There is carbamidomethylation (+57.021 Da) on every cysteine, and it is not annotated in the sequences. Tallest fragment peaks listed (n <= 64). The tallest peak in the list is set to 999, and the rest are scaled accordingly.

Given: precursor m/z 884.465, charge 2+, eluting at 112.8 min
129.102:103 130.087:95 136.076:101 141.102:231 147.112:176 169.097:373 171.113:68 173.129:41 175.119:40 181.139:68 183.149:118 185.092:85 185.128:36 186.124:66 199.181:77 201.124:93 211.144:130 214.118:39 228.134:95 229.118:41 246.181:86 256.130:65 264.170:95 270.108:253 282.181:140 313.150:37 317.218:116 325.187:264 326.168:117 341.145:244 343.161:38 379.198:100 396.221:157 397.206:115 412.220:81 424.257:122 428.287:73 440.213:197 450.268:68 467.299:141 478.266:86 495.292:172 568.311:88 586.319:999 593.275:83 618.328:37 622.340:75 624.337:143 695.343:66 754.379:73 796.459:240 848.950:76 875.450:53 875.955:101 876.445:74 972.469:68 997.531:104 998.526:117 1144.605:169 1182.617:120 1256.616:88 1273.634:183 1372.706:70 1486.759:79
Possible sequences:
  APLNVQ(+0.98)FNSPLPGDAVK: secure
Modifications: deamidation on Q6 | Monoisotopic mass: 1766.9203 Da | Explained intensity: 85% | Taxon: Homo sapiens
Peak assignments: 129.102 y1-H2O+ | 130.087 y1-NH3+ | 141.102 a2+ | 147.112 y1+ | 169.097 b2+ | 171.113 internal AV | 183.149 internal PL-CO | 185.092 internal SP | 186.124 internal NV-CO | 201.124 internal VQ(+0.98)-CO | 211.144 internal PL | 214.118 internal NV | 228.134 internal LN | 229.118 internal VQ(+0.98) | 246.181 y2+ | 264.170 b3-H2O+ | 270.108 internal PGD | 282.181 b3+ | 317.218 y3+ | 325.187 internal PLN | 341.145 internal PGDA | 343.161 internal NVQ(+0.98) | 379.198 b4-NH3+ | 396.221 b4+ | 412.220 internal NSPL | 424.257 internal PLNV | 440.213 internal PGDAV | 467.299 a5+ | 478.266 b5-NH3+ | 495.292 b5+ | 568.311 y6-H2O+ | 586.319 y6+ | 624.337 b6+ | 754.379 b7-NH3+ | 796.459 y8+ | 848.950 y16++ | 875.450 precursor-H2O++ | 875.955 precursor-NH3++ | 972.469 b9+ | 997.531 y10+ | 998.526 y10+ M+1 | 1144.605 y11+ | 1182.617 b11+ | 1256.616 y12-NH3+ | 1273.634 y12+ | 1372.706 y13+ | 1486.759 y14+

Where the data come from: This sample is of Homo sapiens origin. Conditions of this sample: method: SILAC-SPROX, Q Exactive; silac mixed cell lines: MCF-7 and MDA-MB-231. Enzyme: trypsin. Peptide fragmentation: HCD.